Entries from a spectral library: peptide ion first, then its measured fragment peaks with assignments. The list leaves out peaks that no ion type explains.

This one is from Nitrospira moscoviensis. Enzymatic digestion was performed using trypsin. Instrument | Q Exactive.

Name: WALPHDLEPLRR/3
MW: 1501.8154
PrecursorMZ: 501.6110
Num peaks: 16
110.071 35 imm. H
159.091 100 imm. W
175.118 97 y1
207.124 17 internal PH-CO
230.128 48 a2
235.118 46 internal PH
258.123 75 b2
271.181 47 y4 2+
350.143 17 internal PHD
392.242 47 y6 2+
509.773 19 y8-NH3 2+
518.285 25 y8 2+
541.353 20 y4
566.809 99 y9 2+
623.353 33 y10 2+
658.864 26 y11 2+
Certainty: 0.99

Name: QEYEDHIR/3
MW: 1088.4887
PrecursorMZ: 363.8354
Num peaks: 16
84.045 80 imm. E-H2O
86.096 49 imm. L/I
101.071 11 a1
102.055 24 imm. E
110.071 53 imm. H
112.088 8 imm. R-NH3
136.075 100 imm. Y
175.119 59 y1
213.134 25 y3 2+
240.099 12 b2-H2O
270.647 10 y4 2+
288.201 31 y2
326.161 29 y5-H2O 2+
425.259 30 y3
540.286 11 y4
669.328 14 y5
Certainty: 0.99